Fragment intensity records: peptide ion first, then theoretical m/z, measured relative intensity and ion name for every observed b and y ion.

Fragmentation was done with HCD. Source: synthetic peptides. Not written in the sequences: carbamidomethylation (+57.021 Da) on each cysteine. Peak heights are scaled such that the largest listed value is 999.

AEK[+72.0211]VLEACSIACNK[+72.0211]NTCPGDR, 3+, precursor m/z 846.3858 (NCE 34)
175.1190 396 y1
201.0870 54 b2
290.1459 37 y2
347.1674 39 y3
401.2031 669 b3
407.2213 51 b7++
444.2201 999 y4
500.2715 252 b4
613.3555 128 b5
742.3981 140 b6
813.4352 100 b7

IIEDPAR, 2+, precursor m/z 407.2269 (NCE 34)
175.1190 199 y1
227.1754 44 b2
246.1561 12 y2
343.2088 999 y3
458.2358 74 y4
587.2784 296 y5
700.3624 143 y6

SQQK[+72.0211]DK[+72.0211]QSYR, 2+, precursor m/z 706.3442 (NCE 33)
175.1190 250 y1
216.0979 489 b2
338.1823 154 y2
344.1565 151 b3
425.2143 473 y3
534.7697 36 y7++
544.2725 65 b4
553.2729 336 y4
598.7990 37 y8++
619.2884 6 b9++
659.2995 32 b5
753.3890 522 y5
859.4156 24 b6
868.4159 999 y6
987.4742 8 b7
1068.5320 848 y7
1196.5906 899 y8

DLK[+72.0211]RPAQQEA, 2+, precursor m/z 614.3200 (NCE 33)
219.0975 72 y2
229.1183 173 b2
341.6978 8 b5++
347.1561 64 y3
377.2163 40 b6++
429.2344 229 b3
441.2456 184 b7++
475.2147 16 y4
505.2749 199 b8++
546.2518 3 y5
569.7962 73 b9++
585.3355 671 b4
643.3046 137 y6
682.3882 35 b5
753.4254 449 b6
799.4057 365 y7
881.4839 999 b7
999.5218 348 y8
1009.5425 443 b8
1138.5851 27 b9

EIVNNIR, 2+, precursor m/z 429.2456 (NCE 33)
175.1190 350 y1
243.1339 98 b2
288.2030 153 y2
308.1823 8 y5++
402.2459 225 y3
516.2889 992 y4
615.3573 999 y5
728.4413 31 y6

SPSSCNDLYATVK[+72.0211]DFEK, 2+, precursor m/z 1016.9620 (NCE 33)
147.1128 274 y1
185.0921 525 b2
272.1241 248 b3
276.1554 194 y2
359.1561 75 b4
423.2238 443 y3
538.2507 570 y4
738.3668 920 y5
837.4352 313 y6
938.4829 563 y7
1009.5201 999 y8
1172.5834 911 y9
1285.6675 351 y10
1400.6943 164 y11
1514.7373 145 y12